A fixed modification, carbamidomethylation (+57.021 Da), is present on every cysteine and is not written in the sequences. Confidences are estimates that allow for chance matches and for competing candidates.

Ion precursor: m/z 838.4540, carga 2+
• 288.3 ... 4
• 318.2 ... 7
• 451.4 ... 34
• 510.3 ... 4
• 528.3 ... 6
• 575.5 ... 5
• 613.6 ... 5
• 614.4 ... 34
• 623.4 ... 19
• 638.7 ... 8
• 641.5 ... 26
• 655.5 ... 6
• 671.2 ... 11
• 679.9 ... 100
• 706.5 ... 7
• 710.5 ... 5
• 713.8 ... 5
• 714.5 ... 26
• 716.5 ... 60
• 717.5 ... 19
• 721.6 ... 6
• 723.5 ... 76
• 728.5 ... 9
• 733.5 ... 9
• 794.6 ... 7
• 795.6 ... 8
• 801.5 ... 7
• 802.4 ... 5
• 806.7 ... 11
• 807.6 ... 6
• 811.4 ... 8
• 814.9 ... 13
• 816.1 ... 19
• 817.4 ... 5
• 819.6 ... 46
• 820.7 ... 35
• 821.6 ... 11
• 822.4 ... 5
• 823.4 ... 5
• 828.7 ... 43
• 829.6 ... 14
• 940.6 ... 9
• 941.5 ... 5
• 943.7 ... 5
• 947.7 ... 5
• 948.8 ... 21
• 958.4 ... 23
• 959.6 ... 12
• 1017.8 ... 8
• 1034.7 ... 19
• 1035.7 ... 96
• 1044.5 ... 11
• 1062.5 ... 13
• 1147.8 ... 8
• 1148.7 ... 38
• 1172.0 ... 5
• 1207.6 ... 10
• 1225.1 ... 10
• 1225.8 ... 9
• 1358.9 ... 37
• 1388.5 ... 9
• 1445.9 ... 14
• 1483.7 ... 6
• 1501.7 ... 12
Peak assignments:
mz,ion
733.5,y5
948.8,y7 +NT
1035.7,y8 +S
1148.7,y9 +I
1358.9,y11 +PI
679.9,y11++
1445.9,y12 +S
723.5,y12++
318.2,b3 +TES
528.3,b5 +PI
641.5,b6 +I
728.5,b7 +S
943.7,b9 +NT
671.2,y11-H2O++
714.5,y12-H2O++
510.3,b5-H2O
623.4,b6-H2O
710.5,b7-H2O
613.6,a6
Proposed sequence: TESPIISNTLYYIR[Label:13C(6)], very likely, 90%
Precursor mass error: +0.6 ppm
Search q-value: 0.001
Protein's organism: Saccharomyces cerevisiae
Order not shown by the fragments: T1-E2, P4-I5, N8-T9, L10-R14

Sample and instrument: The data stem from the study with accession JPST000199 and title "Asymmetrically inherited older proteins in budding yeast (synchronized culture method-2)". The sample was prepared from Saccharomyces cerevisiae. Experimental condition: run type: fraction series; material: mother cells; time: one synchronized cell cycle from virgin G1 cells; fraction: 10. The peptides come from proteins digested with trypsin. Instrument = LTQ Orbitrap. Fragment tolerance: 0.5 m/z.